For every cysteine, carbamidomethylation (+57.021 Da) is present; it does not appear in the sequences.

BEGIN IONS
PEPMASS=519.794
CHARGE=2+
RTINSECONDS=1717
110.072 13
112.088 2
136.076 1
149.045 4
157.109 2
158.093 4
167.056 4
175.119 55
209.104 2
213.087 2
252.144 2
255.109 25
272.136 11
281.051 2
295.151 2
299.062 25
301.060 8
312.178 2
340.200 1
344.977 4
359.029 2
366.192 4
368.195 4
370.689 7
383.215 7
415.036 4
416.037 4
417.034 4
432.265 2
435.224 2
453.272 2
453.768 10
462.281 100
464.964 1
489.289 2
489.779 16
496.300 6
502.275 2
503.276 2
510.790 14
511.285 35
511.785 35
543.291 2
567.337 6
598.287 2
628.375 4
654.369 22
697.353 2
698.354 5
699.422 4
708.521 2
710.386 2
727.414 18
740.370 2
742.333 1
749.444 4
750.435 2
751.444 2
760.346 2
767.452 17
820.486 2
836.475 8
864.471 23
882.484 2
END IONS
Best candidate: DRISAIAHR 0.99
PTMs: none
Elemental formula: C43H75N17O13
Calculated mass: 1037.5730 Da
Bond coverage: 8 of 8
Organism: Homo sapiens
Observed mass: 1037.573 Da
Interpreted peaks: 110.072 is imm. H; 112.088 is imm. R-NH3; 157.109 is y1-H2O; 158.093 is y1-NH3; 175.119 is y1; 209.104 is int. AH; 255.109 is b2-NH3; 272.136 is b2; 295.151 is y2-NH3; 312.178 is y2; 366.192 is y3-NH3; 368.195 is b3-NH3; 383.215 is y3; 453.272 is y8-H2O++; 453.768 is y8-NH3++; 462.281 is y8++; 496.300 is y4; 510.790 is prec-H2O++; 511.285 is prec-NH3++; 511.785 is prec-NH3++ M+1; 543.291 is b5; 567.337 is y5; 654.369 is y6; 710.386 is b7-NH3; 727.414 is b7; 749.444 is y7-H2O; 767.452 is y7; 836.475 is a8; 864.471 is b8

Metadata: The sample was obtained from Homo sapiens. Digestion of the proteins employed trypsin. Spectra were acquired by HCD fragmentation.